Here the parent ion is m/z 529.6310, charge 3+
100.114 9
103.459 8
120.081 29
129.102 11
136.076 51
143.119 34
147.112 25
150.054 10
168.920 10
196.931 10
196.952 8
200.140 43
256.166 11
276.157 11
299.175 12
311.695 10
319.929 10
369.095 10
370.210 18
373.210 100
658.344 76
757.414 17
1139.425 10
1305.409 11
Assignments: 129.102 is y1-H2O, 136.076 is imm. Y, 147.112 is y1, 200.140 is a2, 256.166 is internal LAA, 276.157 is y2, 299.175 is b3, 370.210 is b4, 373.210 is y3, 658.344 is y6, 757.414 is y7
Ranked matches:
1. NLAALYLAVGLDPEK: 0.99
Mods: none; Calculated mass: 1585.8716 Da; Mass error: -0.2 ppm; Share of listed intensity explained: 69%; Bond coverage: 7 of 14; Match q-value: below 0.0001; Protein's organism: Bacillus subtilis

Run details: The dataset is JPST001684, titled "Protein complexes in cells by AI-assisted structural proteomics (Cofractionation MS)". The biological material was derived from Bacillus subtilis subsp. subtilis str. 168. Recorded for this sample: strain: 168. The digesting enzyme was trypsin. Measurements were performed with Q Exactive as the instrument.